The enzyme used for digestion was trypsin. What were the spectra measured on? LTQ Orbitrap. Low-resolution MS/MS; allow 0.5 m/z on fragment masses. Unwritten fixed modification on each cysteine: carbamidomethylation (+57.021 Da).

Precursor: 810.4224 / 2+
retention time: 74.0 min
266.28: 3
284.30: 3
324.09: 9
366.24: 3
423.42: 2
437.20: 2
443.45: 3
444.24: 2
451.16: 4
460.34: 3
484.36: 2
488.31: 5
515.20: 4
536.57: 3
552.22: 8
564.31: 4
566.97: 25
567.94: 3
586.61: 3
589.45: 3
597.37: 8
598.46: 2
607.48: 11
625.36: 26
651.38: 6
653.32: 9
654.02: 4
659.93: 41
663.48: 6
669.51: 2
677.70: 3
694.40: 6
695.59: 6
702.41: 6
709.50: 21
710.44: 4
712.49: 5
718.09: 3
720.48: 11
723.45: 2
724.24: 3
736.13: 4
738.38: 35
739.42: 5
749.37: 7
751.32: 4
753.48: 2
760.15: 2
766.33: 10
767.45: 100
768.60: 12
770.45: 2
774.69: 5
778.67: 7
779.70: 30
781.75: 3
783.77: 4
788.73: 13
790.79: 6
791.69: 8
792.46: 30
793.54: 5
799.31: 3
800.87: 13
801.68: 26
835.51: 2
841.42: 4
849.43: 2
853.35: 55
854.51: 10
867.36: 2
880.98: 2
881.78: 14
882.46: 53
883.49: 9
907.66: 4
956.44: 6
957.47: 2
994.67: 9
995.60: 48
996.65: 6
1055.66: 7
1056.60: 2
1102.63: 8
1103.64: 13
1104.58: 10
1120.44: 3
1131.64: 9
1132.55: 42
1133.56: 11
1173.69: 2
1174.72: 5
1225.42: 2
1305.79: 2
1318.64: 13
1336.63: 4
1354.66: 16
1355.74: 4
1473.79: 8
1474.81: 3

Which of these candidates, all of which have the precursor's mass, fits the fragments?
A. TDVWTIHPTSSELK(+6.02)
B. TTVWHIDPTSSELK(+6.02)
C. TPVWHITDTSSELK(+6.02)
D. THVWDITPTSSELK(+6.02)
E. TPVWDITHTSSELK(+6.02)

B (TTVWHIDPTSSELK(+6.02)). Matched b and y ions per candidate: 9 for A, 17 for B, 8 for C, 7 for D and 7 for E.

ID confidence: confident, 99%
Assigned peaks:
266.28 y2
767.45 y7
882.46 y8
995.60 y9
1132.55 y10
566.97 y10^2
1318.64 y11
659.93 y11^2
709.50 y12^2
488.31 b4
625.36 b5
738.38 b6
853.35 b7
1354.66 b12
653.32 y6-NH3
749.37 y7-H2O
284.30 b3-H2O
720.48 b6-H2O
835.51 b7-H2O
1336.63 b12-H2O
460.34 a4
597.37 a5
801.68 prec-H2O^2
739.42 b6 iso1
768.60 y7 iso1
854.51 b7 iso1
883.49 y8 iso1
996.65 y9 iso1
1133.56 y10 iso1
1355.74 b12 iso1